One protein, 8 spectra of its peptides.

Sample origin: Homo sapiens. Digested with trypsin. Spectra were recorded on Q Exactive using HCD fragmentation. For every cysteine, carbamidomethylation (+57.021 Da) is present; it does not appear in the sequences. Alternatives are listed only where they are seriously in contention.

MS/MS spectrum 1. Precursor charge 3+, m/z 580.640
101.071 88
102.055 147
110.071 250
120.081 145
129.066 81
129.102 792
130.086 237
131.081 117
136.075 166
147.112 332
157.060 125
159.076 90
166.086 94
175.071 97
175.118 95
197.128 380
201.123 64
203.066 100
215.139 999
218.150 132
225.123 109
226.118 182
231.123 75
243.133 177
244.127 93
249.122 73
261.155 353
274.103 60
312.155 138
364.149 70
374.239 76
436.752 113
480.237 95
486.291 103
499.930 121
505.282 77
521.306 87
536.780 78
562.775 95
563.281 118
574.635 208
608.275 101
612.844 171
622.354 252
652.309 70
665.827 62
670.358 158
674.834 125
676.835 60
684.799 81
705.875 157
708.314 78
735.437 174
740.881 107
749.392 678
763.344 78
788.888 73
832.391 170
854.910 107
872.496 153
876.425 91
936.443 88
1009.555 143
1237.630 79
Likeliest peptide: ELSADSKHHITFINK - very high, 99%
Fragment annotation: 147.112 [y1+ +K], 261.155 [y2+ +N], 131.081 [y2++], 374.239 [y3+ +I], 521.306 [y4+ +F], 622.354 [y5+ +T], 735.437 [y6+ +I], 872.496 [y7+ +H], 436.752 [y7++], 1009.555 [y8+ +H], 505.282 [y8++], 612.844 [y10++ +SK], 670.358 [y11++ +D], 705.875 [y12++ +A], 749.392 [y13++ +S], 499.930 [y13+++], 243.133 [b2+ +EL], 129.102 [y1-H2O+], 130.086 [y1-NH3+], 244.127 [y2-NH3+], 740.881 [y13-NH3++], 225.123 [b2-H2O+], 312.155 [b3-H2O+], 674.834 [b12-H2O++], 788.888 [b14-NH3++], 102.055 [a1+], 215.139 [a2+], 574.635 [precursor-H2O+++], 159.076 [int SA], 175.071 [int DS-CO], 201.123 [int LS], 203.066 [int DS], 249.122 [int TF], 274.103 [int SAD], 110.071 [Imm-H], 120.081 [Imm-F]

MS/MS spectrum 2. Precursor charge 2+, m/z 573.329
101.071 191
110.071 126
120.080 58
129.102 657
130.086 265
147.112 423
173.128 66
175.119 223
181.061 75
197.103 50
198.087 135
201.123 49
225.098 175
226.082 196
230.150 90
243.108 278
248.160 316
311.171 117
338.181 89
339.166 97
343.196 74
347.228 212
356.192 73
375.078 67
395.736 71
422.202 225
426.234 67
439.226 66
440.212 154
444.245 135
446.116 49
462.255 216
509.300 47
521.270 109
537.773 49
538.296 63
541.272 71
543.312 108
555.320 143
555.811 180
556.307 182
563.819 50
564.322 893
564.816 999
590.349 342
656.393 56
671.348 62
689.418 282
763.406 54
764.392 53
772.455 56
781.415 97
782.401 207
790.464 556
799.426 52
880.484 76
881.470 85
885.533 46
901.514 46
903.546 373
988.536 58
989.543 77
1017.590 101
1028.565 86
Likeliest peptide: QNLTVKDVTK - very high, 99%
Fragment annotation: 147.112 [y1+ +K], 248.160 [y2+ +T], 347.228 [y3+ +V], 462.255 [y4+ +D], 590.349 [y5+ +K], 689.418 [y6+ +V], 790.464 [y7+ +T], 395.736 [y7++], 903.546 [y8+ +L], 1017.590 [y9+ +N], 509.300 [y9++], 243.108 [b2+ +QN], 356.192 [b3+ +L], 556.307 [b5+ +TV], 799.426 [b7+ +KD], 129.102 [y1-H2O+], 130.086 [y1-NH3+], 230.150 [y2-H2O+], 444.245 [y4-H2O+], 772.455 [y7-H2O+], 885.533 [y8-H2O+], 225.098 [b2-H2O+], 226.082 [b2-NH3+], 338.181 [b3-H2O+], 339.166 [b3-NH3+], 439.226 [b4-H2O+], 440.212 [b4-NH3+], 538.296 [b5-H2O+], 781.415 [b7-H2O+], 782.401 [b7-NH3+], 880.484 [b8-H2O+], 881.470 [b8-NH3+], 101.071 [a1+], 564.322 [precursor-H2O++], 564.816 [precursor-NH3++], 173.128 [int TV-CO], 201.123 [int TV], 343.196 [int VKD]

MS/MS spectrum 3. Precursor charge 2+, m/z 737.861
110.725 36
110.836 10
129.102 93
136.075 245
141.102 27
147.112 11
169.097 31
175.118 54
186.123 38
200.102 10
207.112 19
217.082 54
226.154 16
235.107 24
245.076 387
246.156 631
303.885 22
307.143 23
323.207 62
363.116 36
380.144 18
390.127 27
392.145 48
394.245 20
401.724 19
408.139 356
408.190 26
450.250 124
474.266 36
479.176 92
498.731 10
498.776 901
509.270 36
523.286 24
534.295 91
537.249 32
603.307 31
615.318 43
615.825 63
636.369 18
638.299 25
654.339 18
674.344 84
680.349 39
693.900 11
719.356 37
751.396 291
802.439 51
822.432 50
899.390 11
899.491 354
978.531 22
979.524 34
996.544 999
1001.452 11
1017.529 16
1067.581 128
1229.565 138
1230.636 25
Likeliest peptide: DEYAPPKAELDAR - very high, 99%
Fragment annotation: 175.118 [y1+ +R], 246.156 [y2+ +A], 474.266 [y4+ +LD], 603.307 [y5+ +E], 674.344 [y6+ +A], 802.439 [y7+ +K], 401.724 [y7++], 899.491 [y8+ +P], 450.250 [y8++], 996.544 [y9+ +P], 498.776 [y9++], 1067.581 [y10+ +A], 534.295 [y10++], 1230.636 [y11+ +Y], 615.825 [y11++], 680.349 [y12++ +E], 245.076 [b2+ +DE], 408.139 [b3+ +Y], 479.176 [b4+ +A], 1001.452 [b9+], 1229.565 [b11+ +LD], 978.531 [y9-H2O+], 979.524 [y9-NH3+], 390.127 [b3-H2O+], 217.082 [a2+], 380.144 [a3+], 141.102 [int AP-CO], 169.097 [int AP], 207.112 [int YA-CO], 226.154 [int PK], 235.107 [int YA], 323.207 [int PPK], 394.245 [int APPK], 523.286 [int PPKAE], 636.369 [int PPKAEL], 654.339 [int PKAELD], 136.075 [Imm-Y]

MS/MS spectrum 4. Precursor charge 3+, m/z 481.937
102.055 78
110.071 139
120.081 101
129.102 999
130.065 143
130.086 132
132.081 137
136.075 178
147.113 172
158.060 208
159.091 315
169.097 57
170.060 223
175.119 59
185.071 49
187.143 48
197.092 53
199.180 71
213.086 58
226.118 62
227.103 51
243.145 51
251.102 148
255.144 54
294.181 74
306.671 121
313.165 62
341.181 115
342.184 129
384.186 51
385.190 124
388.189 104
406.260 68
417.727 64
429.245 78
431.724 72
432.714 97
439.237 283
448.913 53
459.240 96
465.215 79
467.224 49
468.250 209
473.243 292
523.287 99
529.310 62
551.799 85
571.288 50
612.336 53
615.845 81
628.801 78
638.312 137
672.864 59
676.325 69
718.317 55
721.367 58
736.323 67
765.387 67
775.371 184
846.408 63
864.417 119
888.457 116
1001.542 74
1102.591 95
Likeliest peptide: VNKTIIHDTQFK - very high, 99%
Fragment annotation: 147.113 [y1+ +K], 294.181 [y2+ +F], 523.287 [y4+ +TQ], 638.312 [y5+ +D], 775.371 [y6+ +H], 388.189 [y6++], 888.457 [y7+ +I], 1001.542 [y8+ +I], 1102.591 [y9+ +T], 551.799 [y9++], 615.845 [y10++ +K], 672.864 [y11++ +N], 448.913 [y11+++], 129.102 [y1-H2O+], 130.086 [y1-NH3+], 197.092 [b2-NH3+], 467.224 [int IHDT], 110.071 [Imm-H], 120.081 [Imm-F]

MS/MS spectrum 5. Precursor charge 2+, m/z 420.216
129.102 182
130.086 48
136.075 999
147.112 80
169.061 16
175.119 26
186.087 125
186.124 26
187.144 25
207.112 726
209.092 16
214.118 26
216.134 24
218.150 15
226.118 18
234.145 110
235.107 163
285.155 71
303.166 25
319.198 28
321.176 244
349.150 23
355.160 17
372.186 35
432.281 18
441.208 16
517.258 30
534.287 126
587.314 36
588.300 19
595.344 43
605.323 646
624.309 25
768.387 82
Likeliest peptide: AYANVSSK - very high, 99%
Fragment annotation: 147.112 [y1+ +K], 234.145 [y2+ +S], 321.176 [y3+ +S], 534.287 [y5+ +NV], 605.323 [y6+ +A], 303.166 [y6++], 768.387 [y7+ +Y], 235.107 [b2+ +AY], 129.102 [y1-H2O+], 130.086 [y1-NH3+], 216.134 [y2-H2O+], 517.258 [y5-NH3+], 587.314 [y6-H2O+], 588.300 [y6-NH3+], 207.112 [a2+], 186.087 [int AN], 186.124 [int NV-CO], 214.118 [int NV], 285.155 [int ANV], 349.150 [int YAN], 372.186 [int ANVS], 136.075 [Imm-Y]

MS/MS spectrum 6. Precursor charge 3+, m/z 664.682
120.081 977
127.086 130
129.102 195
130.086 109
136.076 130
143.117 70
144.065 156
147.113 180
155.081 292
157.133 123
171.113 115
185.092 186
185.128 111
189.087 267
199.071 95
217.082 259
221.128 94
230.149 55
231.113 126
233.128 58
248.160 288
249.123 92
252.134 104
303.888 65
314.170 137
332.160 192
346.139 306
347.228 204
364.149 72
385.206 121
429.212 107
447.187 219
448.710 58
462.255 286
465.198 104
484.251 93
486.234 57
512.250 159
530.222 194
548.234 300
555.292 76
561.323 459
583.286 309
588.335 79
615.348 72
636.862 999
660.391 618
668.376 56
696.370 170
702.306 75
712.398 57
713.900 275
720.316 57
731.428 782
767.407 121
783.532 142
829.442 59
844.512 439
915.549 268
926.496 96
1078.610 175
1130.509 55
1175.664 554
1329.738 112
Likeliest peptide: DTFTTPGPPYALAVVDVTK - very high, 99%
Fragment annotation: 147.113 [y1+ +K], 248.160 [y2+ +T], 347.228 [y3+ +V], 462.255 [y4+ +D], 561.323 [y5+ +V], 660.391 [y6+ +V], 731.428 [y7+ +A], 844.512 [y8+ +L], 915.549 [y9+ +A], 1078.610 [y10+ +Y], 1175.664 [y11+ +P], 588.335 [y11++], 636.862 [y12++ +P], 1329.738 [y13+ +G], 713.900 [y14++ +P], 217.082 [b2+ +DT], 364.149 [b3+ +F], 465.198 [b4+ +T], 720.316 [b7+ +TPG], 129.102 [y1-H2O+], 130.086 [y1-NH3+], 230.149 [y2-H2O+], 199.071 [b2-H2O+], 346.139 [b3-H2O+], 447.187 [b4-H2O+], 548.234 [b5-H2O+], 702.306 [b7-H2O+], 1130.509 [b11-H2O+], 189.087 [a2+], 127.086 [int PG-CO], 143.117 [int AV-CO], 155.081 [int PG], 157.133 [int AL-CO], 171.113 [int AV], 185.128 [int AL], 221.128 [int TF-CO], 231.113 [int TF-H2O], 249.123 [int TF], 252.134 [int PGP], 314.170 [int VVD], 332.160 [int PYA], 385.206 [int AVVD], 429.212 [int PPYA], 512.250 [int PGPPY], 583.286 [int PGPPYA], 615.348 [int PYALAV], 120.081 [Imm-F], 136.076 [Imm-Y]

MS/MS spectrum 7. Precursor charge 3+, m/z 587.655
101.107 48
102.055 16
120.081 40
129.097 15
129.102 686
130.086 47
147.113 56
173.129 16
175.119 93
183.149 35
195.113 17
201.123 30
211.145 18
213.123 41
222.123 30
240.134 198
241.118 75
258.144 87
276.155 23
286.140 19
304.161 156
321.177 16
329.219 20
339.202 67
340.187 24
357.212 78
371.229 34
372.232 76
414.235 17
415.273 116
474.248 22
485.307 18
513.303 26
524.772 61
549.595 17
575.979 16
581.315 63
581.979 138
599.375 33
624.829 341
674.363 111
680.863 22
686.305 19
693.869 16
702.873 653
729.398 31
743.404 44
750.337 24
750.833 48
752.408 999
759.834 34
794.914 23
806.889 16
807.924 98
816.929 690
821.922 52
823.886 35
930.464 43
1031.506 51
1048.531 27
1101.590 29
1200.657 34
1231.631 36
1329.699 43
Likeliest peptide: KEVGVSITGTTVREER - very high, 99%
Fragment annotation: 175.119 [y1+ +R], 304.161 [y2+ +E], 474.248 [y8++], 1048.531 [y9+ +T], 524.772 [y9++], 581.315 [y10++ +I], 624.829 [y11++ +S], 674.363 [y12++ +V], 702.873 [y13++ +G], 752.408 [y14++ +V], 816.929 [y15++ +E], 258.144 [b2+ +KE], 357.212 [b3+ +V], 414.235 [b4+ +G], 513.303 [b5+ +V], 729.398 [b14++], 930.464 [y8-NH3+], 1031.506 [y9-NH3+], 1231.631 [y11-NH3+], 1329.699 [y12-H2O+], 693.869 [y13-H2O++], 743.404 [y14-H2O++], 807.924 [y15-H2O++], 240.134 [b2-H2O+], 241.118 [b2-NH3+], 339.202 [b3-H2O+], 340.187 [b3-NH3+], 101.107 [a1+], 329.219 [a3+], 485.307 [a5+], 581.979 [precursor-NH3+++], 173.129 [int SI-CO], 201.123 [int SI], 286.140 [int EVG], 102.055 [Imm-E]

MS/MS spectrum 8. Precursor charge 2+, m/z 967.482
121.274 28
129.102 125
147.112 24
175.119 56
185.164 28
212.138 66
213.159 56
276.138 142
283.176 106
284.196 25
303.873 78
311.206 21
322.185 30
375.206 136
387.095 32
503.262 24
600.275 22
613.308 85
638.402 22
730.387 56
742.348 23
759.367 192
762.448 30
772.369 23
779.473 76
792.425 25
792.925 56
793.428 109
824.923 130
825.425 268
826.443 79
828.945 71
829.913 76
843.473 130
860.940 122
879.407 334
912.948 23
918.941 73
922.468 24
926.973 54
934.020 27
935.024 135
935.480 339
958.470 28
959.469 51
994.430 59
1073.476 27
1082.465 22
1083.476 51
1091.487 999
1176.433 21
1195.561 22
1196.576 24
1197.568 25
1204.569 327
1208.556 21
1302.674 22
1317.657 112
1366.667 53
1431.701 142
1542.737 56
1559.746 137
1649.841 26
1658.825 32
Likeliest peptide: M(+15.99)KVQNLLPDHEYQFR - very high, 99%
Fragment annotation: 175.119 [y1+ +R], 322.185 [y2+ +F], 613.308 [y4+ +YQ], 742.348 [y5+ +E], 879.407 [y6+ +H], 994.430 [y7+ +D], 1091.487 [y8+ +P], 1204.569 [y9+ +L], 1317.657 [y10+ +L], 1431.701 [y11+ +N], 1559.746 [y12+ +Q], 1658.825 [y13+ +V], 829.913 [y13++], 276.138 [b2+ +M(+15.99)K], 375.206 [b3+ +V], 503.262 [b4+ +Q], 730.387 [b6+ +NL], 843.473 [b7+ +L], 1073.476 [y8-H2O+], 1542.737 [y12-NH3+], 212.138 [b2-CH4SO+], 311.206 [b3-CH4SO+], 600.275 [b5-NH3+], 779.473 [b7-CH4SO+], 826.443 [b7-NH3+], 935.480 [precursor-CH4SO++], 958.470 [precursor-H2O++]

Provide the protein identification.
Titin (TTN, Q8WZ42).